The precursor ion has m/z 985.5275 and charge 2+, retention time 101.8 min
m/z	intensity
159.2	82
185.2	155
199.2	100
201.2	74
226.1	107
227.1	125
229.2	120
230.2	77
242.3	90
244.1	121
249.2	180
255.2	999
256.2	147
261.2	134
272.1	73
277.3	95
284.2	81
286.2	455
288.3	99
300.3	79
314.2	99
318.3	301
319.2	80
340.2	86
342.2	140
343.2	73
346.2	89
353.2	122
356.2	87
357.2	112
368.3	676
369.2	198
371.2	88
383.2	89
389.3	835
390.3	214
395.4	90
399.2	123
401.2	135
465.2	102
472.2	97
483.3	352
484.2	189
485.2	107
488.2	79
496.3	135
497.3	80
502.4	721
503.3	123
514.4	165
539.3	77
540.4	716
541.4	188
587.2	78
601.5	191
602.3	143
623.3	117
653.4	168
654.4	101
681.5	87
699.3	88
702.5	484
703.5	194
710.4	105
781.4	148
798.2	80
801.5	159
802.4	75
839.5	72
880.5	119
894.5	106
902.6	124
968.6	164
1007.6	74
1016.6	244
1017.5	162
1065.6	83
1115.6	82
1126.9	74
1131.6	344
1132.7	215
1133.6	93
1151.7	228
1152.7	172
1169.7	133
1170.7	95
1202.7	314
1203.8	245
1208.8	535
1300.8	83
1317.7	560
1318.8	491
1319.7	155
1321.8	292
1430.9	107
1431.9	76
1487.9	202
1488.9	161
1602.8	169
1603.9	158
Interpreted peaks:
255.2  b2
261.2  y2
300.3  y3-H2O
318.3  y3
368.3  b3
369.2  b3 isotope
371.2  y4-H2O
389.3  y4
390.3  y4 isotope
483.3  b4
502.4  y5
503.3  y5 isotope
540.4  b5
541.4  b5 isotope
601.5  y6
653.4  b6
702.5  y7
703.5  y7 isotope
801.5  y8
802.4  y8 isotope
839.5  b8
902.6  y9
1016.6  y10
1017.5  y10 isotope
1131.6  y11
1132.7  y11 isotope
1151.7  b11-H2O
1152.7  b11-H2O isotope
1169.7  b11
1170.7  b11 isotope
1202.7  y12
1203.8  y12 isotope
1317.7  y13
1318.8  y13 isotope
1430.9  y14
1431.9  y14 isotope
1487.9  y15
1488.9  y15 isotope
1602.8  y16
1603.9  y16 isotope
Putative IDs:
- (+27.99)-IILDGLDADNTVTVIAGNK: strong
Elemental formula: C85H144N22O31; Theoretical neutral mass: 1969.0368 Da; Mass error: +1.9 ppm; Intensity explained: 60%; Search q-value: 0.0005; From protein: Myosin-binding protein C, slow-type (MYBPC1, Q00872); Species: Homo sapiens; Precursor neutral mass: 1969.040 Da; Order not fixed by the main ion series: I1-I2, N18-K19

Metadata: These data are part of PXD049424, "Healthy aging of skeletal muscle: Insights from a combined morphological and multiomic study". Sample: Homo sapiens. Sample details: material: skeletal muscle biopsy; clinical group: healthy (no neuromuscular disorder); extract: whole tissue protein lysate, tryptic digest. Proteins were digested with trypsin. The fragmentation method was HCD, and the measurements were made on Orbitrap Fusion Lumos. Fragment m/z values are accurate only to about 0.5.